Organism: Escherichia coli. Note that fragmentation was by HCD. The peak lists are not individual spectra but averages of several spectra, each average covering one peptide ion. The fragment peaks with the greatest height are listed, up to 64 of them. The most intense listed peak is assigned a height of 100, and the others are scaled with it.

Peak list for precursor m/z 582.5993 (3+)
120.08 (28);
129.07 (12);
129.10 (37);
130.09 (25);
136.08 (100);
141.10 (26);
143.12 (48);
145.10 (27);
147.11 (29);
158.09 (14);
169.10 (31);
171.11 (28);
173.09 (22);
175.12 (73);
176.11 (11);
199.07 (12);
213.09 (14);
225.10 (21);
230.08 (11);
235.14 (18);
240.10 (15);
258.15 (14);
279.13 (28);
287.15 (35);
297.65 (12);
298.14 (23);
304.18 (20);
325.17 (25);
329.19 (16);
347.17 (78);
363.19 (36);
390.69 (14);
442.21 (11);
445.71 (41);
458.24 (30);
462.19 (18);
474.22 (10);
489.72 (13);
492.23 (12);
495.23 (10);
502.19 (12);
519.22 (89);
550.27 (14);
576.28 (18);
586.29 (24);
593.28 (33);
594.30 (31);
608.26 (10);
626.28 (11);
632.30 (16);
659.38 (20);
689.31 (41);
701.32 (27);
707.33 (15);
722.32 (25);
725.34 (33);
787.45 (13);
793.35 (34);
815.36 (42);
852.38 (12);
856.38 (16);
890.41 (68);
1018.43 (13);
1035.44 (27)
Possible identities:
1) VAAQHSMMPAETESEK, probability 99%
Modifications: none
Calculated mass: 1744.7760 Da
Bond coverage: 10 of 15
Ion assignments:
120.08 (28) "?";
129.07 (12) "?";
129.10 (37) "y1-H2O";
130.09 (25) "y1-NH3";
136.08 (100) "?";
141.10 (26) "?";
143.12 (48) "a2";
145.10 (27) "?";
147.11 (29) "y1";
158.09 (14) "?";
169.10 (31) "?";
171.11 (28) "b2";
173.09 (22) "y3-H2O^2";
175.12 (73) "?";
176.11 (11) "?";
199.07 (12) "?";
213.09 (14) "?";
225.10 (21) "?";
230.08 (11) "?";
235.14 (18) "?";
240.10 (15) "?";
258.15 (14) "y2-H2O";
279.13 (28) "?";
287.15 (35) "?";
297.65 (12) "b6^2";
298.14 (23) "internal PAE";
304.18 (20) "?";
325.17 (25) "?";
329.19 (16) "?";
347.17 (78) "?";
363.19 (36) "y3";
390.69 (14) "?";
442.21 (11) "?";
445.71 (41) "y8^2";
458.24 (30) "?";
462.19 (18) "?";
474.22 (10) "y4-H2O";
489.72 (13) "?";
492.23 (12) "y4";
495.23 (10) "?";
502.19 (12) "?";
519.22 (89) "?";
550.27 (14) "?";
576.28 (18) "b6-H2O";
586.29 (24) "?";
593.28 (33) "y5";
594.30 (31) "b6";
608.26 (10) "?";
626.28 (11) "?";
632.30 (16) "?";
659.38 (20) "?";
689.31 (41) "?";
701.32 (27) "?";
707.33 (15) "b7-H2O";
722.32 (25) "y6";
725.34 (33) "b7";
787.45 (13) "?";
793.35 (34) "y7";
815.36 (42) "?";
852.38 (12) "?";
856.38 (16) "b8";
890.41 (68) "y8";
1018.43 (13) "?";
1035.44 (27) "?"